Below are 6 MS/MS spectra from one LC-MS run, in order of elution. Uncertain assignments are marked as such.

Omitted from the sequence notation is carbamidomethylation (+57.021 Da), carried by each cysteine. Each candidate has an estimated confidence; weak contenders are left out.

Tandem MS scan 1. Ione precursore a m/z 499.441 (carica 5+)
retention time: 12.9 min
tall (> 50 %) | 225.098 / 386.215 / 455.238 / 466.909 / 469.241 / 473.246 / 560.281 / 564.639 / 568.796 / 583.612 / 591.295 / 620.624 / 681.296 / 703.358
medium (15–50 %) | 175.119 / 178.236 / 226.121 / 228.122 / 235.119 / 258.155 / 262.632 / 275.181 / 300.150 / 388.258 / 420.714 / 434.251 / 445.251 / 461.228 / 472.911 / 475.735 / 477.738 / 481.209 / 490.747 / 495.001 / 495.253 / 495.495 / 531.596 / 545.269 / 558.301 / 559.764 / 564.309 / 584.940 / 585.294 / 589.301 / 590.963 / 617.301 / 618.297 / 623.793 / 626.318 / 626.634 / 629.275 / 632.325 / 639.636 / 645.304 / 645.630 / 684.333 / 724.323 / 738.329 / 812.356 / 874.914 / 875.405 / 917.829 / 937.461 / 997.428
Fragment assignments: b4-18(2+) at 228.12 | b2 at 258.16 | b6-18(2+) at 300.15 | b3 at 386.22 | y3 at 388.26 | y7(2+) at 420.71 | a4 at 445.25 | b4-18 at 455.24 | y8(2+) at 469.24 | b4 at 473.25 | y14(3+) at 545.27 | b5 at 560.28 | y15(3+) at 583.61 | b6 at 617.30 | y5 at 632.33 | y17(3+) at 645.30 | y6 at 703.36 | y15(2+) at 874.91
Proposed sequence: RTQSSGQDGRPQEEPHAEDLQK - 99%
Formula: C100H161N35O40; Bond coverage: 12 of 21; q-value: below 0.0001; Protein: Phosphatidylinositol 4-phosphate 5-kinase type-1 gamma (Pip5k1c, O70161); Position in protein: 551-572; Protein's organism: Mus musculus; Neutral mass: 2492.169 Da; Residues the ladder does not order: R1-T2, G9-E14, E18-D19, L20-K22

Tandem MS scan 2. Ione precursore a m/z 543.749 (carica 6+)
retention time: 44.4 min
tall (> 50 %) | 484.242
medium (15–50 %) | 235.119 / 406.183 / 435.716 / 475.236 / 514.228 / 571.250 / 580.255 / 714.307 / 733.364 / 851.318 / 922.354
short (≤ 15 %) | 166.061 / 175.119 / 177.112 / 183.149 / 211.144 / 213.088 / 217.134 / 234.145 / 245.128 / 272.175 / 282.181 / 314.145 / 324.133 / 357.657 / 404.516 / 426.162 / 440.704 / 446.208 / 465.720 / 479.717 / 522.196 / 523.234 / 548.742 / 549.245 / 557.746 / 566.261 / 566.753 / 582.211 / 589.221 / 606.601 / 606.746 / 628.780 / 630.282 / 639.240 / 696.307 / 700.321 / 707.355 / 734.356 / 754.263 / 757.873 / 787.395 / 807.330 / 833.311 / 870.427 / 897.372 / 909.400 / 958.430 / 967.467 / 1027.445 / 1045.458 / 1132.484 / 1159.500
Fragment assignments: int(PL-28) at 183.15 | int(PL) at 211.14 | int(PD) at 213.09 | y2 at 234.15 | int(PH) at 235.12 | y6(3+) at 245.13 | int(PLA) at 282.18 | b6(2+) at 357.66 | b7(2+) at 406.18 | y7(2+) at 435.72 | int(PFSN) at 446.21 | y8-18(2+) at 475.24 | b8(2+) at 479.72 | y8(2+) at 484.24 | b9-18(2+) at 514.23 | int(PDGHD) at 522.20 | b9(2+) at 523.23 | b10-18(2+) at 571.25 | b10(2+) at 580.26 | y16(3+) at 606.60 | b11(2+) at 628.78 | y17(3+) at 630.28 | y19(3+) at 700.32 | b6 at 714.31 | y6 at 733.36 | y7 at 870.43 | y16(2+) at 909.40 | b8 at 958.43 | y8 at 967.47 | b9-18 at 1027.45 | b9 at 1045.46 | b10 at 1159.50
Proposed sequence: PERDSEPFSNPLAPDGHDVDDPHSFHQSK - 90%
Formula: C140H201N41O50; Bond coverage: 12 of 28; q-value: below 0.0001; Protein: Protein Red (Ik, Q9Z1M8); Position in protein: 2-30; Protein's organism: Mus musculus; Neutral mass: 3256.450 Da; Residues the ladder does not order: P1-E6, P14-D21, S24-Q27, S28-K29

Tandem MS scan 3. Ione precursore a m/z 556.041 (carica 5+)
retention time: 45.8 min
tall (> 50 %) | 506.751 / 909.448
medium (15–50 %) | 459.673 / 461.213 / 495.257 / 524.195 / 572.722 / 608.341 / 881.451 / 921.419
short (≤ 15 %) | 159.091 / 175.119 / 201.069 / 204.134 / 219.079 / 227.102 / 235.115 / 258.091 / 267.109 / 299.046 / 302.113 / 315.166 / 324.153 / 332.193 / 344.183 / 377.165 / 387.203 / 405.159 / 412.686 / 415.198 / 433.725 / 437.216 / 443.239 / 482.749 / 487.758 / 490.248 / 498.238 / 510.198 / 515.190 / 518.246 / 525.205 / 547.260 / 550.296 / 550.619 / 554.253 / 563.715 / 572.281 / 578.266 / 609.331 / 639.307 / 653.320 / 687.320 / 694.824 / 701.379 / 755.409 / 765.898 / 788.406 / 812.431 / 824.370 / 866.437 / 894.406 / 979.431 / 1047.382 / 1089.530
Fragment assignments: immonium W at 159.09 | y1 at 175.12 | int(EPP) at 324.15 | y8(2+) at 412.69 | y5 at 443.24 | b7(2+) at 459.67 | y9(2+) at 461.21 | b8-18(2+) at 515.19 | b8(2+) at 524.20 | y10(2+) at 554.25 | b9-18(2+) at 563.72 | y6 at 572.28 | b9(2+) at 572.72 | y12(2+) at 639.31 | y13-18(2+) at 694.82 | y8 at 824.37 | y9 at 921.42 | b8 at 1047.38
Proposed sequence: HSYHDYDEPPEEGLWPHDEGGPGR - 90%
Formula: C122H162N34O42; Bond coverage: 10 of 23; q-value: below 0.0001; Protein: Protein bassoon (Bsn, O88737); Position in protein: 3623-3646; Protein's organism: Mus musculus; Neutral mass: 2775.169 Da; Residues the ladder does not order: H1-D7, P10-E12, G13-L14, H17-D18, G20-G23

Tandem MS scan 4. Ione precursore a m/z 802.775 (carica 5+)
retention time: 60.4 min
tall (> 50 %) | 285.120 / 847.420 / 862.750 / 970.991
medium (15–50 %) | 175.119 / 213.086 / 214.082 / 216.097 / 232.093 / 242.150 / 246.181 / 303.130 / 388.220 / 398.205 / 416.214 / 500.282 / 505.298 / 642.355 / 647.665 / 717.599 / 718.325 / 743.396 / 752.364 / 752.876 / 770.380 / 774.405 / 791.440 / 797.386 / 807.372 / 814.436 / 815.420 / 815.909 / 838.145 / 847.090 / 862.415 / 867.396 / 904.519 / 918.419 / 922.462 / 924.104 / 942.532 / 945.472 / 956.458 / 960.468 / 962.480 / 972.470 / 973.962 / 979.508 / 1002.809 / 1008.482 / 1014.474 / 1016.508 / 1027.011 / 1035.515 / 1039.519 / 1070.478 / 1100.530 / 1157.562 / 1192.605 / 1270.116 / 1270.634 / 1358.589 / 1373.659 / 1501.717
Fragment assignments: b3-18 at 214.08 | int(GSA) at 216.10 | b3 at 232.09 | b4-18 at 285.12 | b4 at 303.13 | a5 at 388.22 | b5-18 at 398.21 | b5 at 416.21 | y5 at 505.30 | y6 at 642.36 | y7 at 743.40 | y8 at 814.44 | y15(2+) at 815.42 | y23(3+) at 847.09 | y23(3+) 13C at 847.42 | y19-17(2+) at 1027.01 | y19(2+) at 1035.52 | y21(2+) at 1157.56 | y23(2+) at 1270.12 | y13 at 1373.66 | y14 at 1501.72
Proposed sequence: SGSALLQS(ph)QSSTEDPKDEPTELKQDSEDLATHSSALK - 40%; or SGSALLQSQS(ph)STEDPKDEPTELKQDSEDLATHSSALK - 20%; or SGSALLQSQSS(ph)TEDPKDEPTELKQDSEDLATHSSALK - 20%; or SGSALLQSQSST(ph)EDPKDEPTELKQDSEDLATHSSALK - 10%
Too few site-determining ions to place the modification firmly.
Protein: E3 ubiquitin-protein ligase BRE1A (Rnf20, Q5DTM8); Position in protein: 515-551; Protein's organism: Mus musculus; Neutral mass: 4008.839 Da

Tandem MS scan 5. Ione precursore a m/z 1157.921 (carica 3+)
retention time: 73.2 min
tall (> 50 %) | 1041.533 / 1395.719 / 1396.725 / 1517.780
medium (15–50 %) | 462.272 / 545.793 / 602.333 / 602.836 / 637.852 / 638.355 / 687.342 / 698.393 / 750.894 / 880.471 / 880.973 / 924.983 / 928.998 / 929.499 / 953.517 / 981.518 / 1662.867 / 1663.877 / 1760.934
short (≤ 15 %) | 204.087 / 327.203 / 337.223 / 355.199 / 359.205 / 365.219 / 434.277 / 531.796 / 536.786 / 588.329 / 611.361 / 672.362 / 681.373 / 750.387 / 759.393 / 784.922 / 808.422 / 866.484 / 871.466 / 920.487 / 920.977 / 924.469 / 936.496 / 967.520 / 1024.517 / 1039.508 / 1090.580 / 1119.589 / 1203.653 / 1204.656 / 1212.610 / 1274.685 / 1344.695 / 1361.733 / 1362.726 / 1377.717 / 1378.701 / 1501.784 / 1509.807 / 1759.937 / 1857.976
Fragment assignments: int(GLPS) at 355.20 | y3 at 359.21 | int(PPGL) at 365.22 | int(PPPGL) at 462.27 | b10-18(2+) at 536.79 | b10(2+) at 545.79 | b11(2+) at 602.33 | b11(2+) 13C at 602.84 | b5 at 611.36 | b12(2+) at 637.85 | b12(2+) 13C at 638.36 | b13-18(2+) at 672.36 | b13(2+) at 681.37 | y7 at 687.34 | b6 at 698.39 | b15-98(2+) at 759.39 | b8 at 866.48 | y19-18(2+) at 871.47 | y19(2+) at 880.47 | y19(2+) 13C at 880.97 | y20-17(2+) at 920.49 | y20(2+) at 929.00 | y20(2+) 13C at 929.50 | b9-17 at 936.50 | b9 at 953.52 | y11-17 at 1024.52 | y11 at 1041.53 | b10 at 1090.58 | b11 at 1203.65 | b11 13C at 1204.66 | b12 at 1274.69 | b13-17 at 1344.70 | b13 at 1361.73 | b13 13C at 1362.73 | y15-18 at 1377.72 | y15-17 at 1378.70 | y15 at 1395.72 | y15 13C at 1396.73 | b15-98 at 1517.78 | y18 at 1662.87 | y18 13C at 1663.88 | y19 at 1759.94 | y19 13C at 1760.93
Proposed sequence: RLNNLSPASHLASSS(ph)PPPGLPSGLPSGLPSGSPSR - 65%; or RLNNLSPASHLAS(ph)SSPPPGLPSGLPSGLPSGSPSR - 10%; or RLNNLSPASHLASS(ph)SPPPGLPSGLPSGLPSGSPSR - 10%
Too few site-determining ions to place the modification firmly.
Protein: SRC kinase signaling inhibitor 1 (Srcin1, Q9QWI6); Position in protein: 361-395; Protein's organism: Mus musculus; Neutral mass: 3470.741 Da

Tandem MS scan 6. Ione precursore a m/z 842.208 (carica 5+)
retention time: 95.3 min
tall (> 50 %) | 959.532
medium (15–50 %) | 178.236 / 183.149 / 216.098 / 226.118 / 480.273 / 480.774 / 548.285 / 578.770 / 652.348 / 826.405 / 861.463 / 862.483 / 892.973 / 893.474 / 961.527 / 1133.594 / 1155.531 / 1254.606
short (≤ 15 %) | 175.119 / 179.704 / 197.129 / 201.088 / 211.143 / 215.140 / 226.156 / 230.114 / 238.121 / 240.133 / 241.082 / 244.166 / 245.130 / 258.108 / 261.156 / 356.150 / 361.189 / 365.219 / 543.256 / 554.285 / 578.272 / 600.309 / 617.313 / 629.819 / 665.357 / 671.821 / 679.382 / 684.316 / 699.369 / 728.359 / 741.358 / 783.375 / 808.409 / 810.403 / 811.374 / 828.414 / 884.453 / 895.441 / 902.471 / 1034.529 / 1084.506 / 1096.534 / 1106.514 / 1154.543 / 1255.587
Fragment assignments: b2 at 216.10 | y2 at 261.16 | int(IPGP) at 365.22 | y8(2+) at 480.27 | y8(2+) 13C at 480.77 | b10(2+) at 578.27 | b5 at 600.31 | y5 at 652.35 | b7-18 at 808.41 | b7 at 826.41 | y7 at 862.48 | y17-17(2+) at 884.45 | y17(2+) at 892.97 | y17(2+) 13C at 893.47 | y8 at 959.53 | b9 at 1084.51 | b21-98(2+) at 1106.51 | b10 at 1155.53 | b11 at 1254.61
Proposed sequence: SQQQKPEEEAVSSSQS(ph)PTATEIPGPLGSGLM(ox)PPLPFFNK - 50%; or SQQQKPEEEAVSS(ph)SQSPTATEIPGPLGSGLM(ox)PPLPFFNK - 15%; or SQQQKPEEEAVSSS(ph)QSPTATEIPGPLGSGLM(ox)PPLPFFNK - 15%; or SQQQKPEEEAVS(ph)SSQSPTATEIPGPLGSGLM(ox)PPLPFFNK - 5%
Too few site-determining ions to place the modification firmly.
Neutral mass: 4206.004 Da

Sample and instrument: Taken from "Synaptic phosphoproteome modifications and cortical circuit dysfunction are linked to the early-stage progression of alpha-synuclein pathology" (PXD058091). The material is from Mus musculus. Digestion: trypsin. Instrument: Orbitrap Fusion Lumos; fragmentation: HCD.